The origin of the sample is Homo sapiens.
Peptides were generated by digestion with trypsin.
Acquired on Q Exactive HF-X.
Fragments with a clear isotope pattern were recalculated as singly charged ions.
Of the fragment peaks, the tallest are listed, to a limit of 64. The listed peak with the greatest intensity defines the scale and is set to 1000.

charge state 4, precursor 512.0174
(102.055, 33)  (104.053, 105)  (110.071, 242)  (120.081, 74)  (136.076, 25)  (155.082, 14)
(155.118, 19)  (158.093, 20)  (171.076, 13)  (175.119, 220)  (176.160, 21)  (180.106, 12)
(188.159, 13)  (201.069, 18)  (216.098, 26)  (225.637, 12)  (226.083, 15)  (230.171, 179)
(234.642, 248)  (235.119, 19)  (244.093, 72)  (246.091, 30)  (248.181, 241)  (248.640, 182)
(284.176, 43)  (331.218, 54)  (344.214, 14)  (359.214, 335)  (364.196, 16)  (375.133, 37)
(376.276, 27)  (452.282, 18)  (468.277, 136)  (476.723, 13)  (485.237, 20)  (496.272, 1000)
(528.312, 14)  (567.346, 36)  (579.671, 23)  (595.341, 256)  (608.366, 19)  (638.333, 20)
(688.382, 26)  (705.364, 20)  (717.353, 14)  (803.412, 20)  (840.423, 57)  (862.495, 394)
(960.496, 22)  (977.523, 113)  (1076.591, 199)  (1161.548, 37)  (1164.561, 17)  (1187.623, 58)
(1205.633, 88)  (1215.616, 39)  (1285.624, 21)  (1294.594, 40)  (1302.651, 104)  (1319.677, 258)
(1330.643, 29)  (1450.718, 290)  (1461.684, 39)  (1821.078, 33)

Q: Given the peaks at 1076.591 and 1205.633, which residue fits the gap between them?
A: Taking the difference yields 129.042, in agreement with glutamate (E), residue mass 129.043.

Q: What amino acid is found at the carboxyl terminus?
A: That is arginine (R).

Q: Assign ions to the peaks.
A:
imm E	102.055
imm M	104.053
imm H	110.071
y1-NH3	158.093
y1	175.119
int. TN	216.098
int. NE-H2O	226.083
cleaved tag	230.171
int. NE	244.093
int. MN	246.091
b2²⁺	248.640
a1	331.218
b1	359.214
int. MNE	375.133
a2	468.277
b6-NH3²⁺	476.723
b6²⁺	485.237
b2	496.272
a3	567.346
b3	595.341
int. DTNK(+229.16)	688.382
y10-NH3²⁺	717.353
b5	840.423
y5	862.495
y6-NH3	960.496
y6	977.523
y7	1076.591
y8-H2O	1187.623
y8	1205.633
y9-NH3	1302.651
y9	1319.677
y10	1450.718

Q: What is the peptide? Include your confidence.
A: (+229.16)-EHVMNEVDTNK(+229.16)DR (0.99)

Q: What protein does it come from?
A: Nucleobindin-2 (NUCB2, P80303), residues 299 to 311.

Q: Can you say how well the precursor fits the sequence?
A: The theoretical value, m/z 512.0176, yields a relative error of -0.4 ppm.

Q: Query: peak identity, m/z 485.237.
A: m/z 485.237 represents b6²⁺, namely the first 6 residues (EHVMNE), charge 2+.

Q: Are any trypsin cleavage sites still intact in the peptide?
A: 1, located after K11.